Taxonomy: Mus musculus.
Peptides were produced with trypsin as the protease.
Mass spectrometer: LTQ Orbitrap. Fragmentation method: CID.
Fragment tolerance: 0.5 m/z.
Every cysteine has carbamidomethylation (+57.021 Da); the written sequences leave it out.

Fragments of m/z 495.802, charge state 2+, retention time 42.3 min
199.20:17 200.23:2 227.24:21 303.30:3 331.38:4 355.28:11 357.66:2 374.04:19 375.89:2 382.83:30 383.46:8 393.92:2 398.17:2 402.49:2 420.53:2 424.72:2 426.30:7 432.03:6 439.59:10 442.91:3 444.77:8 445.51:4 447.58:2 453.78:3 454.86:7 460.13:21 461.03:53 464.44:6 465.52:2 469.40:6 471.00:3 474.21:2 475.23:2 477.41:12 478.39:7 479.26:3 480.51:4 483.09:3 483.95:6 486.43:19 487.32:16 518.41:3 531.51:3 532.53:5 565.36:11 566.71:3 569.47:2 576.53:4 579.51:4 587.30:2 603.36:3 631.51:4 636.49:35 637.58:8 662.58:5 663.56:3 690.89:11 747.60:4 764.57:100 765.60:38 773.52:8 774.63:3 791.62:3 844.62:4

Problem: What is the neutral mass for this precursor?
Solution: The m/z less the proton mass (1.00728), all multiplied by 2, is 989.589 Da.

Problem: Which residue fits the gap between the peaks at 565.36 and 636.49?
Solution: Observed 71.13, residue mass 71.04, matched to alanine (A).

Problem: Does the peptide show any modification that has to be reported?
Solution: No.

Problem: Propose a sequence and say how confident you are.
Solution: LLQAAYLAK
Estimated confidence: 0.99

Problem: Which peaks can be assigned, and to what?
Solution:
y3 +LAK	331.38
y5 +AY	565.36
y6 +A	636.49
y7 +Q	764.57
y7^2+	382.83
y8^2+ +L	439.59
b2 +LL	227.24
b3 +Q	355.28
b4 +A	426.30
b7 +AYL	773.52
b8 +A	844.62
y4-NH3	477.41
a2	199.20
a5	469.40
y6 isotope	637.58
y7 isotope	765.60
b7 isotope	774.63

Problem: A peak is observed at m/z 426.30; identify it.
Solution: Ion b4 is the peak at m/z 426.30: the first 4 residues (LLQA), charge 1+.

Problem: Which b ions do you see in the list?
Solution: b2, b3, b4, b7 and b8.

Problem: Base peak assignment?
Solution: The ion y7 accounts for m/z 764.57: the last 7 residues (QAAYLAK), charge 1+.

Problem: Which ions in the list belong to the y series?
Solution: y3, y5, y6, y7 and y8.